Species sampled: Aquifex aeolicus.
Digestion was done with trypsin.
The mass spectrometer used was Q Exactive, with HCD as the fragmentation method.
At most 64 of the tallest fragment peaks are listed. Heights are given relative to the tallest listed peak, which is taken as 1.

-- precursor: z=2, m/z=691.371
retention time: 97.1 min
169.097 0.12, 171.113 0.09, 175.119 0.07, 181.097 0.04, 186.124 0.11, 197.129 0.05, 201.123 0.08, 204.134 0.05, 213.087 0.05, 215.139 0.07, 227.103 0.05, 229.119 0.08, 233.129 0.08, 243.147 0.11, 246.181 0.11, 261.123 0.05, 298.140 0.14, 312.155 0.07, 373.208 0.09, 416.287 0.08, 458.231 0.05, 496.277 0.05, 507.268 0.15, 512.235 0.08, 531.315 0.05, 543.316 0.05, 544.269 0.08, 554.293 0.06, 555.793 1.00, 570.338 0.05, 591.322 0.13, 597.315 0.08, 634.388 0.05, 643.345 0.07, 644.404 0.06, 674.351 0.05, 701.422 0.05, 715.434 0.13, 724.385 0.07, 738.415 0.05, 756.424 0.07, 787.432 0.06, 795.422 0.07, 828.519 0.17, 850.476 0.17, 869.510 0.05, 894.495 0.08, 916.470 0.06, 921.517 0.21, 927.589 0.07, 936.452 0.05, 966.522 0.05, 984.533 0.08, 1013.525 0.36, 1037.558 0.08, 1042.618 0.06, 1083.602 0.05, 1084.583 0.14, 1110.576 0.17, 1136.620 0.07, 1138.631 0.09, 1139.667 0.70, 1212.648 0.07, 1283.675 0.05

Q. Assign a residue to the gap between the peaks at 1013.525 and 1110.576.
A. The distance between the peaks is 97.051, which fits the residue mass of proline (P), 97.053.

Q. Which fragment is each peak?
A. 171.113 b2 | 175.119 y1 | 507.268 y8++ | 555.793 y9++ | 597.315 y10-H2O++ | 674.351 y5 | 787.432 y6 | 916.470 y7 | 1013.525 y8 | 1110.576 y9

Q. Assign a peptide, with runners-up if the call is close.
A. IGTPPEIQEIER
How sure: 95%
Probably mixed in: PAEVDILVGNPEK, charge 2, m/z 690.87; its peaks: 169.097 b2 | 298.140 b3 | 373.208 y3 | 512.235 b5 | 544.269 y5 | 643.345 y6 | 756.424 y7 | 869.510 y8 | 894.495 b9 | 984.533 y9 | 1083.602 y10 | 1212.648 y11